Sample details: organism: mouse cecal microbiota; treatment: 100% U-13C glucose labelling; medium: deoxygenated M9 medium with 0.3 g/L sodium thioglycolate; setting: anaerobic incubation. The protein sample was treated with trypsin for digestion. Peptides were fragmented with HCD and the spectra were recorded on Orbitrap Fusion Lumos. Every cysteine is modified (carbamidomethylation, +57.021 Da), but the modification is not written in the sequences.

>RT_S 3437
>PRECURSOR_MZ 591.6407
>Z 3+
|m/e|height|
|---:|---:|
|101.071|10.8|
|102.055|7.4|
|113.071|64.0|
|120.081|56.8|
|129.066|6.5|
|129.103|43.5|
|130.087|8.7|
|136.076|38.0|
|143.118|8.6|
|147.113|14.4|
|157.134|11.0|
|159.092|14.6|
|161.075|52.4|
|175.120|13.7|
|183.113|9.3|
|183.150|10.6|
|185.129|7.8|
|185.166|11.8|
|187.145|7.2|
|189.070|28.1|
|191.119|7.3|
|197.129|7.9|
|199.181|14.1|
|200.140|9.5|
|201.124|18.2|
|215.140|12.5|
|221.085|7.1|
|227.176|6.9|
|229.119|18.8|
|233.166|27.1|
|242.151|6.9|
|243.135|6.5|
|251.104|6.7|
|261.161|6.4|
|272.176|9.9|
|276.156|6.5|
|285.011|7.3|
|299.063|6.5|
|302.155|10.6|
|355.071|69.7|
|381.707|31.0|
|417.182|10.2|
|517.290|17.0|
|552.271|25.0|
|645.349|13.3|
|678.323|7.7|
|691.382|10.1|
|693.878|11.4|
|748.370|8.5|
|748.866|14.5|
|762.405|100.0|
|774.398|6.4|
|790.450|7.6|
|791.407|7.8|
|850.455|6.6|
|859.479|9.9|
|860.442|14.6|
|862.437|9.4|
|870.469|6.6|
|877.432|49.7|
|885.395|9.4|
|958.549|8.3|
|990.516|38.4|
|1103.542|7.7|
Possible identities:
1. GADTILVGWGGTYGHLR (90%)
Theoretical neutral mass: 1771.9006 Da; Matched intensity: 13%; Observed mass: 1771.900 Da
Marked peaks: 101.071 is a2; 129.066 is b2; 136.076 is immonium Y; 159.092 is immonium W; 175.120 is y1; 552.271 is y10^2+; 645.349 is y5; 860.442 is y8; 1103.542 is y10